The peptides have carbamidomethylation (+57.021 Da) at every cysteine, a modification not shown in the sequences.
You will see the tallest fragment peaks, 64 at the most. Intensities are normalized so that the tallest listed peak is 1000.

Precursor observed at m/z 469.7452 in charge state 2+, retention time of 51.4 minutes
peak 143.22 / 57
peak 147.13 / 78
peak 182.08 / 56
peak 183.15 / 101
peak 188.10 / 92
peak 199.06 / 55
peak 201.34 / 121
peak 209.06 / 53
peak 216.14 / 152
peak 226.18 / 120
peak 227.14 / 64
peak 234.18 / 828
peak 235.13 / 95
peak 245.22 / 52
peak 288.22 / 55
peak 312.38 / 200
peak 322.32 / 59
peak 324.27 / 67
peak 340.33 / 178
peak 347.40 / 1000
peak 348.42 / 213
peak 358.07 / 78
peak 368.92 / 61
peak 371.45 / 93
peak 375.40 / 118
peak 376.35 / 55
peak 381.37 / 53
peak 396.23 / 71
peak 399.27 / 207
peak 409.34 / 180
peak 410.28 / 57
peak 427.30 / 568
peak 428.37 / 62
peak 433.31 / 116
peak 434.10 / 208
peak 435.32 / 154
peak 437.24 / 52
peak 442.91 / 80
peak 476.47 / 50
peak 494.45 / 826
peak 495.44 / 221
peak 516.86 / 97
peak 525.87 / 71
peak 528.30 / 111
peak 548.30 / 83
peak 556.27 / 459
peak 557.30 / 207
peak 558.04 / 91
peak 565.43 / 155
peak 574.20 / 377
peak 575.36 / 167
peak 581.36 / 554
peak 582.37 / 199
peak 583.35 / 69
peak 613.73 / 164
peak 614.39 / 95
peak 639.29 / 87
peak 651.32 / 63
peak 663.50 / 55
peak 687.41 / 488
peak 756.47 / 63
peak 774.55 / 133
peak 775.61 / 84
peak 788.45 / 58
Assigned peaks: y1 at 147.13, y2 at 234.18, y3 at 347.40, y4 at 494.45, y5 at 581.36, b2 at 245.22, b3 at 358.07, y2-18 at 216.14, y4-18 at 476.47, b3-18 at 340.33, b4-18 at 427.30, b6-18 at 687.41, b7-18 at 774.55, b4-18 isotope at 428.37, y4 isotope at 495.44, y5 isotope at 582.37, b7-18 isotope at 775.61
Candidate: EDLSFLSK
Posterior probability: 99%
Modified residues: none
Formula: C42H67N9O15
Calculated mass: 937.4757 Da
Precursor error: +0.2 ppm
Explained intensity: 51%
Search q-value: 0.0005
Observed mass: 937.476 Da
Order taken from the database: E1-D2

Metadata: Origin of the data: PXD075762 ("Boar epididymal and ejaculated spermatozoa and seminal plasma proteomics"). Species: Sus scrofa domesticus. Experimental condition: strain: Pietrain; material: epididymal spermatozoa; health: mature fertile; fraction: gel band 17; extract: SDS extraction, SDS-PAGE in-gel tryptic digest. Protein digestion was performed with trypsin. Fragmentation was carried out by CID, with LTQ Orbitrap Velos as the instrument. MS2 resolution: low (0.5 m/z tolerance).